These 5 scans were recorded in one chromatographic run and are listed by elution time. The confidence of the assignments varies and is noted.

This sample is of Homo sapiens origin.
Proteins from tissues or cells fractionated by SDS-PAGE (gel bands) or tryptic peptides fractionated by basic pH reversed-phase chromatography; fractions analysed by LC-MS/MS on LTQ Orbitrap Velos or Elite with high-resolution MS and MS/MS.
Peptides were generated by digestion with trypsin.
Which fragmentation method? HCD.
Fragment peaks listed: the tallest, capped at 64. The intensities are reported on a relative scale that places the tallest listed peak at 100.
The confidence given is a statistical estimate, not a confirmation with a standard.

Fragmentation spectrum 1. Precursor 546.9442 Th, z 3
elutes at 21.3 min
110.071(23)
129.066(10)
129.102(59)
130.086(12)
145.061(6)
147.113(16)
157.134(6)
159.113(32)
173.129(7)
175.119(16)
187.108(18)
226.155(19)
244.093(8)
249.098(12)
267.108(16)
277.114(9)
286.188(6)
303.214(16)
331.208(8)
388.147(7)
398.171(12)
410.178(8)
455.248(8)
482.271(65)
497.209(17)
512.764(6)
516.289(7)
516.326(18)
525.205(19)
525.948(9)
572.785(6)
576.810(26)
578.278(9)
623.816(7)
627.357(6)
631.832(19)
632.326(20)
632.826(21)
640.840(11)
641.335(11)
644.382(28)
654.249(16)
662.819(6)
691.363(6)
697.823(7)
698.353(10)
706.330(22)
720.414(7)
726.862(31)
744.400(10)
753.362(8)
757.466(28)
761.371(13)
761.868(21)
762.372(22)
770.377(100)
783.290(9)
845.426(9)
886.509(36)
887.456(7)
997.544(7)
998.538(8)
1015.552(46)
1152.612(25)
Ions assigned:
y1	147.11
y2	303.21
y4	516.33
y5	644.38
y6	757.47
y7	886.51
y8	1015.55
y9	1152.61
y9^2+	576.81
y10^2+	640.84
y11^2+	698.35
y12^2+	726.86
y13^2+	770.38
b2	187.11
y1-H2O	129.10
y1-NH3	130.09
y2-NH3	286.19
y5-NH3	627.36
y8-H2O	997.54
y10-H2O^2+	631.83
y10-NH3^2+	632.33
y13-H2O^2+	761.37
y13-NH3^2+	761.87
a2	159.11
int SG	145.06
int N(deam)Q	244.09
int HE-H2O	249.10
int HE	267.11
int SGN(deam)Q	388.15
H immonium	110.07
y10-NH3^2+ 13C	632.83
y13-NH3^2+ 13C	762.37
Best candidate: VSGN(deam)QHEELQNVRK
P(correct): 75%
Other contenders: VSGNQ(deam)HEELQNVRK (25%)

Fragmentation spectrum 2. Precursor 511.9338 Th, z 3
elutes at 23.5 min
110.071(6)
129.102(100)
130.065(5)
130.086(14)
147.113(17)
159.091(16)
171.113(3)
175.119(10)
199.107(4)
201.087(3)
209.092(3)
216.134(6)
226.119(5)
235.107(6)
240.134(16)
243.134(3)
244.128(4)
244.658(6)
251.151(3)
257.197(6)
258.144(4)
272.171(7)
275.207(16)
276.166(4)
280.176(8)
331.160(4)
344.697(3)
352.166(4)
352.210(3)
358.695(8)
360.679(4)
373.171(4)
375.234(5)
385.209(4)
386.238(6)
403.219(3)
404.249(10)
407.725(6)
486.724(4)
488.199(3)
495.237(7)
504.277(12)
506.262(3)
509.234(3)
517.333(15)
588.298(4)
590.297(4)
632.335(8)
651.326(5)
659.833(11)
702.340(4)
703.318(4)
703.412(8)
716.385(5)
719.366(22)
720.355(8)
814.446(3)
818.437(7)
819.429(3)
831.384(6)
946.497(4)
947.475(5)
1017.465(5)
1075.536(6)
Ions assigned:
y1	147.11
y2	275.21
y3	404.25
y4	517.33
y5	703.41
y5^2+	352.21
y7	946.50
y8	1075.54
y10^2+	659.83
b2	216.13
b3	331.16
b5	588.30
b6	703.32
b6^2+	352.17
b7	831.38
b8	1017.47
b8^2+	509.23
y1-H2O	129.10
y1-NH3	130.09
y2-H2O	257.20
y3-H2O	386.24
y6-NH3	814.45
y6-NH3^2+	407.73
y10-NH3^2+	651.33
b2-NH3	199.11
p-NH3^3+	506.26
int DKE	373.17
int DKED	488.20
W immonium	159.09
Best candidate: SKDKEDQWLEKK
P(correct): 99%
Other contenders: none found

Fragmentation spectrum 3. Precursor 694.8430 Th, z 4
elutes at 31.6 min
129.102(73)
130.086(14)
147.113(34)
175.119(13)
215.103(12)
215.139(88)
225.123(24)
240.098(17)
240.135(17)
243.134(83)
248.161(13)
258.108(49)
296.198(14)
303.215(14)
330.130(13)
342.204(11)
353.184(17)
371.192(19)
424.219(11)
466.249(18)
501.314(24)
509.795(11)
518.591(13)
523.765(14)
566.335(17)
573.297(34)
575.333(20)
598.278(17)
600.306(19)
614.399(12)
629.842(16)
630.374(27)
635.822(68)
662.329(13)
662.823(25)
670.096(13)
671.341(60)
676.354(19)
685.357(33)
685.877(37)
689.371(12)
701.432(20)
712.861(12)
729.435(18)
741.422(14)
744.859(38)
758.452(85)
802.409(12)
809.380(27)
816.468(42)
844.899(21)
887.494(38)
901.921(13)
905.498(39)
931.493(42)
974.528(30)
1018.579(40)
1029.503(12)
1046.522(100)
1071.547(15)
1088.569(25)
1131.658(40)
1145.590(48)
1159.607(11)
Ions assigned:
y1	147.11
y4	501.31
y5	614.40
y6	701.43
y7	758.45
y8	887.49
y9	974.53
y10	1088.57
y11	1159.61
b2^2+	129.10
b9	1071.55
b10^2+	600.31
b11^2+	635.82
b11^3+	424.22
b12^2+	671.34
b13^2+	744.86
b14^2+	809.38
b15^2+	844.90
b16^2+	901.92
y1-NH3	130.09
y7-NH3	741.42
b12-NH3^2+	662.82
int EAE	330.13
Best candidate: KKEEREAEAQAAM(ox)EANSEGSLTRPK
P(correct): 99%
Other contenders: none found

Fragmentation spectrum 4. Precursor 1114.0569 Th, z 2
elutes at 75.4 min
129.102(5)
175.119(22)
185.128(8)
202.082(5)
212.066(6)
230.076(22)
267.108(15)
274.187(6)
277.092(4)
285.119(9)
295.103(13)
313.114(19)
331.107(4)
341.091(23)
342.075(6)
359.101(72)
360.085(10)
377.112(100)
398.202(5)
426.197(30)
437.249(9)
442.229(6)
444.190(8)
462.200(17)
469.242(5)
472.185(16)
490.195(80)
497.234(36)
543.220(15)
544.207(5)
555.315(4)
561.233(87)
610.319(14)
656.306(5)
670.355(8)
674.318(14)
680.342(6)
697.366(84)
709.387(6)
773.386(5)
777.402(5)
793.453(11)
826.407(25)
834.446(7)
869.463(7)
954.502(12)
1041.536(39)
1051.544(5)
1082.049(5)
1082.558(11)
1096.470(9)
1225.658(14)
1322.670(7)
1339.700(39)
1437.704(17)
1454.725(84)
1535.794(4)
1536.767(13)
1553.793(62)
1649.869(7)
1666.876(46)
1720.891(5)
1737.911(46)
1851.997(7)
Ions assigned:
y1	175.12
y2	274.19
y3	437.25
y5	697.37
y6	826.41
y7	954.50
y8	1041.54
y10	1225.66
y11	1339.70
y11^2+	670.36
y12	1454.73
y13	1553.79
y13^2+	777.40
y14	1666.88
y15	1737.91
y15^2+	869.46
b3	377.11
b4	490.20
b5	561.23
b6	674.32
b7	773.39
y5-NH3	680.34
y11-NH3	1322.67
y12-NH3	1437.70
y13-H2O	1535.79
y13-NH3	1536.77
y15-NH3	1720.89
b3-H2O	359.10
b3-NH3	360.09
b4-H2O	472.19
b5-H2O	543.22
b5-NH3	544.21
b6-H2O	656.31
a4	462.20
int IA	185.13
int DN-CO	202.08
int DN	230.08
int LVDN	442.23
Best candidate: (carb)-N(deam)SMIALVDNLASKEPYYVR
P(correct): 99%
Other contenders: none found

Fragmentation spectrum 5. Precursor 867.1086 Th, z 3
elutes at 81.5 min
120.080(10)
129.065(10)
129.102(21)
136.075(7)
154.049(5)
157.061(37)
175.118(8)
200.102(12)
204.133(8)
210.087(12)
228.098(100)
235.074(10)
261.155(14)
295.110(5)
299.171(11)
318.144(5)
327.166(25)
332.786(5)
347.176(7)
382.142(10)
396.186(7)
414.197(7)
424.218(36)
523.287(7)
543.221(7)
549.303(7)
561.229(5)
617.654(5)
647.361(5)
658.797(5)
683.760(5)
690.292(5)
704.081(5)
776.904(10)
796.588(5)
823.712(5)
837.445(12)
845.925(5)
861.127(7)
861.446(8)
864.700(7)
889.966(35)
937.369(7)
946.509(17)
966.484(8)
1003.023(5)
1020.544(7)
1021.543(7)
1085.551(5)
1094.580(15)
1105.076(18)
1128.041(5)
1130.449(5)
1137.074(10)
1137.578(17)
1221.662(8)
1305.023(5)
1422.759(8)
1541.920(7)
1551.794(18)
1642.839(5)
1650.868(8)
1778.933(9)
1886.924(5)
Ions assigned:
y2	204.13
y3	261.16
y4	424.22
y5	523.29
y9	837.45
y10	966.48
y11	1094.58
y13^2+	647.36
y14	1422.76
y15	1551.79
y16	1650.87
y17^2+	861.45
y18	1778.93
y18^2+	889.97
y19^2+	946.51
y21^2+	1085.55
b5	561.23
y1-H2O	129.10
b5-H2O	543.22
b6-H2O	690.29
F immonium	120.08
Y immonium	136.08
Best candidate: (carb)-Q(deam)AVSMFLGAVEEAKKEGGTVVYGGK
P(correct): 98%
Other contenders: none found